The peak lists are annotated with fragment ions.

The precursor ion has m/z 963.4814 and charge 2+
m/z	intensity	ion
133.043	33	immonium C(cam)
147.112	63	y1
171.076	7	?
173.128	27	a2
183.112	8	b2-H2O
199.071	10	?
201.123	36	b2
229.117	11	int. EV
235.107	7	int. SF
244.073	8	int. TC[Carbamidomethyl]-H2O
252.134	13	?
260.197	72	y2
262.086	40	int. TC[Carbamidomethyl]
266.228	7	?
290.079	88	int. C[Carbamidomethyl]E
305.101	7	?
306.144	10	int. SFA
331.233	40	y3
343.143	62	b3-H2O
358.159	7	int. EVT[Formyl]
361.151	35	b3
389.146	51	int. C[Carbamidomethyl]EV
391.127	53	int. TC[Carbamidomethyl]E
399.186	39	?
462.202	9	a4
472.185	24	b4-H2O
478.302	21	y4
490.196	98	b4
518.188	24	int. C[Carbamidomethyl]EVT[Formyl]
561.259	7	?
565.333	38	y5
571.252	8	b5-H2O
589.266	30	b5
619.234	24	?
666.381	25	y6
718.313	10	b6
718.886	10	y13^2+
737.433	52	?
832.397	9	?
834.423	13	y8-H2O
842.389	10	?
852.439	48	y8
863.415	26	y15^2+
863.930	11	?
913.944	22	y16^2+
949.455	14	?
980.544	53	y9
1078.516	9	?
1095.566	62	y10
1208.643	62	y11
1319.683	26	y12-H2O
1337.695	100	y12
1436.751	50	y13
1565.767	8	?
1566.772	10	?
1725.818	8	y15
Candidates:
1. VTC[Carbamidomethyl]EVT[Formyl]LDKDATSFALK [probable]
PTMs: carbamidomethylation on C3 and formylation on T6; Monoisotopic mass: 1924.9452 Da; Share of listed intensity explained: 86%; From protein: Peroxiredoxin, Ohr subfamily (SAMN04488557_3407, A0A1I7NTG5); Residues: 75-91; Precursor neutral mass: 1924.948 Da

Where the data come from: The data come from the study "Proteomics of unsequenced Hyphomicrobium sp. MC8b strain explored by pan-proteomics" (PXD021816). Sample source (organism): Hyphomicrobium sp. MC8b. Recorded for this sample: strain: MC8b; material: cells; medium: mineral minimal medium; time: exponential phase; genome: PRJEB40967. Cleaved with trypsin. Note that the instrument was Q Exactive HF.